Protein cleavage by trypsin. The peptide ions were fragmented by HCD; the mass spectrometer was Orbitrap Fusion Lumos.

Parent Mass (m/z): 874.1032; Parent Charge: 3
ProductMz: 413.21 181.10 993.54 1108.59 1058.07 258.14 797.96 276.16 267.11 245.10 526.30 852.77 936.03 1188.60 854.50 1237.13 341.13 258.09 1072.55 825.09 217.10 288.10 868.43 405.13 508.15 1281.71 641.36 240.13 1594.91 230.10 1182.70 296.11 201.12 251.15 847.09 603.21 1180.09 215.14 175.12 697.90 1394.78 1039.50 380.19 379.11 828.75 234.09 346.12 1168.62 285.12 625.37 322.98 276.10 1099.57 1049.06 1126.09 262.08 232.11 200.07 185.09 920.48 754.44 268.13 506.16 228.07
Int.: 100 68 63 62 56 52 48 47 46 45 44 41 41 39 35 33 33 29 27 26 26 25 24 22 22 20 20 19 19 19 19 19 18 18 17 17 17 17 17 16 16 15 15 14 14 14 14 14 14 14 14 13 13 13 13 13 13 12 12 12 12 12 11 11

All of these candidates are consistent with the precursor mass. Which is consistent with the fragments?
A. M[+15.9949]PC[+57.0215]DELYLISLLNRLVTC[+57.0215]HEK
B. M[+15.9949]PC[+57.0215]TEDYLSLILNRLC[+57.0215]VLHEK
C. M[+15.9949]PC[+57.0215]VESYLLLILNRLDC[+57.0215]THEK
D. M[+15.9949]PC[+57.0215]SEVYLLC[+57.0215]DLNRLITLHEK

The answer is M[+15.9949]PC[+57.0215]TEDYLSLILNRLC[+57.0215]VLHEK, option B.

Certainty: 99%
Fragment matches: 276.16 (y2) | 413.21 (y3) | 526.30 (y4) | 625.37 (y5) | 1168.62 (y9) | 1281.71 (y10) | 641.36 (y10²⁺) | 1394.78 (y11) | 697.90 (y11²⁺) | 754.44 (y12²⁺) | 1594.91 (y13) | 797.96 (y13²⁺) | 854.50 (y14²⁺) | 936.03 (y15²⁺) | 993.54 (y16²⁺) | 1058.07 (y17²⁺) | 1108.59 (y18²⁺) | 1188.60 (y19²⁺) | 1237.13 (y20²⁺) | 825.09 (y20³⁺) | 245.10 (b2) | 405.13 (b3) | 258.14 (y2-H2O) | 1049.06 (y17-H2O²⁺) | 1180.09 (y19-NH3²⁺) | 181.10 (b2-CH4SO) | 341.13 (b3-CH4SO) | 1039.50 (b17-NH3²⁺) | 217.10 (a2) | 852.77 (parent-CH4SO³⁺) | 868.43 (parent-NH3³⁺) | 201.12 (int LS) | 230.10 (int PC[+57.0215]-CO) | 234.09 (int C[+57.0215]T-CO) | 251.15 (int LH) | 258.09 (int PC[+57.0215]) | 262.08 (int C[+57.0215]T) | 267.11 (int HE) | 346.12 (int TED) | 380.19 (int LHE) | 506.16 (int C[+57.0215]TED) | 603.21 (int PC[+57.0215]TED)